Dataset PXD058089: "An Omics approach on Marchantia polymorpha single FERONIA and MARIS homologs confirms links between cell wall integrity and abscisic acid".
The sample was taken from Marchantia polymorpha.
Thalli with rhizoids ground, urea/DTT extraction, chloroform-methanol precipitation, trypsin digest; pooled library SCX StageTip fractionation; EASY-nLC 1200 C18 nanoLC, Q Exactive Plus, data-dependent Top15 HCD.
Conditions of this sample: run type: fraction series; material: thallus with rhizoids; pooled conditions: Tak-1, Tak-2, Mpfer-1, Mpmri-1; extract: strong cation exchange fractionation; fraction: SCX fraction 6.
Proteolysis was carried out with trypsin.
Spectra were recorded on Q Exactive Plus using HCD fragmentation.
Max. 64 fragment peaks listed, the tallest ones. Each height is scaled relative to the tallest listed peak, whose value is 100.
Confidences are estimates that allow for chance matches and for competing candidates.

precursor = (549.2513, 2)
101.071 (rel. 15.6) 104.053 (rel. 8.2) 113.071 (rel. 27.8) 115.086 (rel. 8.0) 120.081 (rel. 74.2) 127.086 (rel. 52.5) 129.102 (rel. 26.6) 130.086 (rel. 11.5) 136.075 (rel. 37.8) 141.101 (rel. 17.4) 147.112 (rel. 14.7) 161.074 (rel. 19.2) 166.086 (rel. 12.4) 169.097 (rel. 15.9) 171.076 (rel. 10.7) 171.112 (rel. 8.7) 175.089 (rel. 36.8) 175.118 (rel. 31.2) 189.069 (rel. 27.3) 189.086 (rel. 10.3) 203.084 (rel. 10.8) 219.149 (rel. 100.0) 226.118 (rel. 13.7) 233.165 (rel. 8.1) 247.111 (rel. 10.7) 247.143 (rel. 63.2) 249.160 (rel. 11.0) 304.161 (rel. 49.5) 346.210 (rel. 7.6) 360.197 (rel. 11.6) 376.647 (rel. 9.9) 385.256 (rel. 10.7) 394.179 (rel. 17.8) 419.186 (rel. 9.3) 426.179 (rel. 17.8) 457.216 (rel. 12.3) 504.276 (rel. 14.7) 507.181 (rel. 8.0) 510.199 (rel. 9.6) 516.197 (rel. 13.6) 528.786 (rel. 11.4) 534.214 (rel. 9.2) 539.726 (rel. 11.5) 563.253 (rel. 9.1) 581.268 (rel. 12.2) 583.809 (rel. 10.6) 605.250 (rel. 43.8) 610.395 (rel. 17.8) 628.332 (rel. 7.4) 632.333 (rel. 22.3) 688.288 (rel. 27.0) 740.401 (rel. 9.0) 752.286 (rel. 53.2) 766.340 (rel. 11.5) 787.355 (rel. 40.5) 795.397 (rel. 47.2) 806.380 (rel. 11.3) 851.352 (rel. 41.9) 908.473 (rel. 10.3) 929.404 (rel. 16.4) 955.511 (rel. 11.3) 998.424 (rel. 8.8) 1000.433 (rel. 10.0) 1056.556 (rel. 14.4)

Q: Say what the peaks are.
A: y1 175.118 | y2 304.161 | y3 419.186 | y4 534.214 | y5 605.250 | y6 752.286 | y6++ 376.647 | y7 851.352 | y7++ 426.179 | y8 998.424 | b2 247.143 | b3 346.210 | y6-CH4SO 688.288 | y7-CH4SO 787.355 | y7-CH4SO++ 394.179 | a2 219.149 | int(VM(ox)) 247.111 | Imm-M 104.053 | Imm-F 120.081

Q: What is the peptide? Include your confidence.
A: VFVM(ox)ADDER
Certainty: 0.99
Also possible: nothing close